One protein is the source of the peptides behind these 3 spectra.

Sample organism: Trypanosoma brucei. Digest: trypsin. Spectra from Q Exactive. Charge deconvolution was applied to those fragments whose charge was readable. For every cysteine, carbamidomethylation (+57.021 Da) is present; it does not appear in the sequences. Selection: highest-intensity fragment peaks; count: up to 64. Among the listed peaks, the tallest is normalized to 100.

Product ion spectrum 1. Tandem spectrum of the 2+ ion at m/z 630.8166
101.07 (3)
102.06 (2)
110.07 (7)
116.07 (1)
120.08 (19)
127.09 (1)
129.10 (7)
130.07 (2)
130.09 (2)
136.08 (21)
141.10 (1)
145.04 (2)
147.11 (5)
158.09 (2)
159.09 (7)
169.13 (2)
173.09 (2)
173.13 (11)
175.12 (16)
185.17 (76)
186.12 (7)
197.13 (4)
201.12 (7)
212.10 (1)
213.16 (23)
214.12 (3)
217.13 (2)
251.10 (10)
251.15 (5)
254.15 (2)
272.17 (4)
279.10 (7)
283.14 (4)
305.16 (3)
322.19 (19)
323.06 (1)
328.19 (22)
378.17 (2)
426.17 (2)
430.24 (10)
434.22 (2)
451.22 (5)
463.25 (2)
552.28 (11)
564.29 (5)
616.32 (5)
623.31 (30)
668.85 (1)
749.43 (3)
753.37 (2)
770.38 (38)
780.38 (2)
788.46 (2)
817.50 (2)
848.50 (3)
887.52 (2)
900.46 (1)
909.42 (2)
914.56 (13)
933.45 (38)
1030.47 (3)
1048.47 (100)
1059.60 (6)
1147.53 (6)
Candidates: {"LVDYFATEFR": "secure, 99%"}
Annotated peaks:
ion	m/z
imm. E	102.06
imm. F	120.08
imm. Y	136.08
y1-NH3	158.09
int. AT	173.09
y1	175.12
a2	185.17
b2	213.16
int. DY-CO	251.10
int. DY	279.10
y2-NH3	305.16
y2	322.19
b3	328.19
int. VDY	378.17
int. DYF	426.17
y4	552.28
y5	623.31
y6	770.38
y7	933.45
y8-H2O	1030.47
y8	1048.47

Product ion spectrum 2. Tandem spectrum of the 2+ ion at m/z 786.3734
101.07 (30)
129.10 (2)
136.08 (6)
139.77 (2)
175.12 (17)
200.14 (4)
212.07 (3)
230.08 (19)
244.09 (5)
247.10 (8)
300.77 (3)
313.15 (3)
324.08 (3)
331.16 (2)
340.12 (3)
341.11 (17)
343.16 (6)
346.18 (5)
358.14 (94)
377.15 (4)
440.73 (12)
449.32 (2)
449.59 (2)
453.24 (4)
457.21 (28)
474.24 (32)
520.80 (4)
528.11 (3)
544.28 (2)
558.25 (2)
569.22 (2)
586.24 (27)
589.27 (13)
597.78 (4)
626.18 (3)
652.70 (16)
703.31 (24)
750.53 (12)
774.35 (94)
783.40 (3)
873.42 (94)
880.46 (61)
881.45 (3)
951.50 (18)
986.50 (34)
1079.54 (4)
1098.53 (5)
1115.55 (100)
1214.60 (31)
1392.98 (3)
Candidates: {"NDQVEIVANDQGNR": "secure, 99%"}
Annotated peaks:
ion	m/z
imm. Q	101.07
y1	175.12
b2-H2O	212.07
b2	230.08
int. DQ	244.09
b3-H2O	340.12
b3-NH3	341.11
int. DQV	343.16
y3	346.18
b3	358.14
b4	457.21
y4	474.24
a5	558.25
b5-NH3	569.22
b5	586.24
y5	589.27
y6	703.31
y7	774.35
y8	873.42
y9	986.50
y10-NH3	1098.53
y10	1115.55

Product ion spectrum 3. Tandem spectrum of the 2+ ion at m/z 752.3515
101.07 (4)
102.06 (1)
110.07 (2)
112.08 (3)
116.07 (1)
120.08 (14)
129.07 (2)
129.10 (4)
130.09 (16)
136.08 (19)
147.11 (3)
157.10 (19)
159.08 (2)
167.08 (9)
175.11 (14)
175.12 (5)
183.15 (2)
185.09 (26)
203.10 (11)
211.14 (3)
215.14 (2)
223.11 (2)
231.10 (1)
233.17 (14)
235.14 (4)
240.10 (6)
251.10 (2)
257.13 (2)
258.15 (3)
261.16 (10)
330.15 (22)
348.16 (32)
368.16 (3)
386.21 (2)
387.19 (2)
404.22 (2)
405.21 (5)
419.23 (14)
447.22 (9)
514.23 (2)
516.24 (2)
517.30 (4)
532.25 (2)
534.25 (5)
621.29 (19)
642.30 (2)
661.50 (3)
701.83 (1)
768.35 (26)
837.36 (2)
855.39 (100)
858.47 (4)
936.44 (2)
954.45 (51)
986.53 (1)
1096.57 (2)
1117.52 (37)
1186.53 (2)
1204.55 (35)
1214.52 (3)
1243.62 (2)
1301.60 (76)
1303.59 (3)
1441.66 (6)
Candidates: {"TTPSYVSFSETER": "secure, 99%"}
Annotated peaks:
ion	m/z
imm. E	102.06
imm. F	120.08
imm. Y	136.08
a2	175.11
y1	175.12
b2-H2O	185.09
b2	203.10
int. SY-CO	223.11
int. ET	231.10
int. SY	251.10
int. PSY-H2O	330.15
int. PSY	348.16
b4	387.19
y3	405.21
int. PSYV	447.22
y4-H2O	516.24
b5-H2O	532.25
y4	534.25
y5	621.29
y11-H2O++	642.30
y12++	701.83
y6	768.35
y7	855.39
y8-H2O	936.44
y8	954.45
y9	1117.52
y10-H2O	1186.53
y10	1204.55
y11	1301.60

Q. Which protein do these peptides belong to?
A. Heat shock 70 kDa protein, putative (Tb07.29K4.620, Q57VR7).

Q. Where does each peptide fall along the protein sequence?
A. NDQVEIVANDQGNR (22-35), TTPSYVSFSETER (36-48), LVDYFATEFR (237-246).

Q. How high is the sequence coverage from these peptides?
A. 6% (37 of 639 residues).